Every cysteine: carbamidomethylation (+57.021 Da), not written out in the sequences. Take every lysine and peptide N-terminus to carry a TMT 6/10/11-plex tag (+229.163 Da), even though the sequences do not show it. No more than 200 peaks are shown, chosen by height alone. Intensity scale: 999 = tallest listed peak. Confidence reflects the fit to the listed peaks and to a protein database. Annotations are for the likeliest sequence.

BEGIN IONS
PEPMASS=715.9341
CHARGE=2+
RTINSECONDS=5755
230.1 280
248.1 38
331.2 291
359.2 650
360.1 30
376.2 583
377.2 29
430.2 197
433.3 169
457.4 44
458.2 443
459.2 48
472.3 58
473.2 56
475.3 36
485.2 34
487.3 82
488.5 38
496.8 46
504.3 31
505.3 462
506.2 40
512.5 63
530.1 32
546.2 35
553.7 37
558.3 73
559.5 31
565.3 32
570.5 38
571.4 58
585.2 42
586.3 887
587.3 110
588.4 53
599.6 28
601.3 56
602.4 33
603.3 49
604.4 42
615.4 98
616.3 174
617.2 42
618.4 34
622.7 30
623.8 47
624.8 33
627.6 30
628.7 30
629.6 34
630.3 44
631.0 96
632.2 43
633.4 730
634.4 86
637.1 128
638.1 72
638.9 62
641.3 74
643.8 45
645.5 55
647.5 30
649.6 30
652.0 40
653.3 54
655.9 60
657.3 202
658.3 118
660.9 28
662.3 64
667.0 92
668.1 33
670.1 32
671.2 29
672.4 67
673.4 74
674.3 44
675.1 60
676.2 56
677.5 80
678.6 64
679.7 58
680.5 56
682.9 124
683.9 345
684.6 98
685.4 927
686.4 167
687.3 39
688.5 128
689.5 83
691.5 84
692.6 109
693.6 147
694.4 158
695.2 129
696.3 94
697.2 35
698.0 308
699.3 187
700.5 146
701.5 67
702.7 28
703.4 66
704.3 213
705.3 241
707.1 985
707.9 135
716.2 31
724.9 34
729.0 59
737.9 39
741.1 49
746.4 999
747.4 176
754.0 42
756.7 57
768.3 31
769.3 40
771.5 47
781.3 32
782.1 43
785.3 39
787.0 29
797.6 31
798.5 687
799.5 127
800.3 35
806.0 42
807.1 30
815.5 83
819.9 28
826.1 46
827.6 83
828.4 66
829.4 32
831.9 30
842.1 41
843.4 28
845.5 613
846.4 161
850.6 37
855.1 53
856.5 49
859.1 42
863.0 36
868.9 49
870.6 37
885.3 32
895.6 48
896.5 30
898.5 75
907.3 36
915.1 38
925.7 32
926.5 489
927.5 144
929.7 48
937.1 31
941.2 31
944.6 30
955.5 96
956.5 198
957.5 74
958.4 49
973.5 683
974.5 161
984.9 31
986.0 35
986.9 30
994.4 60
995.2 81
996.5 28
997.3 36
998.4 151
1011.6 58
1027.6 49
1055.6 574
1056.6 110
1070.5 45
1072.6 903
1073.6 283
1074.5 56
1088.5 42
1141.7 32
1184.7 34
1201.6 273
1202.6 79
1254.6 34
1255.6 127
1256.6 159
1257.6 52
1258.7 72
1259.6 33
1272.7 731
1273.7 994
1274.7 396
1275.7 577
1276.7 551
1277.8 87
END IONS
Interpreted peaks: y1 +K = 376.2, y2 +E = 505.3, y3 +Q = 633.4, y4 +L = 746.4, y5 +V = 845.5, y6 +Q = 973.5, y7 +V = 1072.6, b1 +E = 359.2, b2 +V = 458.2, b3 +Q = 586.3, b4 +V = 685.4, b5 +L = 798.5, b6 +Q = 926.5, b7 +E = 1055.6, y3-H2O = 615.4, y3-NH3 = 616.3, y6-NH3 = 956.5, a1 = 331.2, a2 = 430.2, a3 = 558.3, y6++ or y2-H2O = 487.3, p-H2O++ = 707.1, b1 iso1 = 360.1, y1 iso1 = 377.2, b2 iso1 = 459.2, y2 iso1 = 506.2, b3 iso1 = 587.3, y3-NH3 iso1 = 617.2, y3 iso1 = 634.4, b4 iso1 = 686.4, y4 iso1 = 747.4, b5 iso1 = 799.5, y5 iso1 = 846.4, b6 iso1 = 927.5, y6-NH3 iso1 = 957.5, y6 iso1 = 974.5, b7 iso1 = 1056.6, y7 iso1 = 1073.6
ID: EVQVLQEK
Probability correct: 99%
Modified residues: only the fixed ones | Chemical formula: C58[13C]8H113N13[15N]2O19 | Precursor error: -0.7 ppm | Explained intensity: 50% | Bond coverage: 7 of 7 | Residues whose order the peaks leave open: none

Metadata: Organism of origin: Mus musculus. Digestion: trypsin. Recorded with CID fragmentation (instrument: Orbitrap Fusion Lumos). The fragment scans are low resolution (about ±0.5 m/z).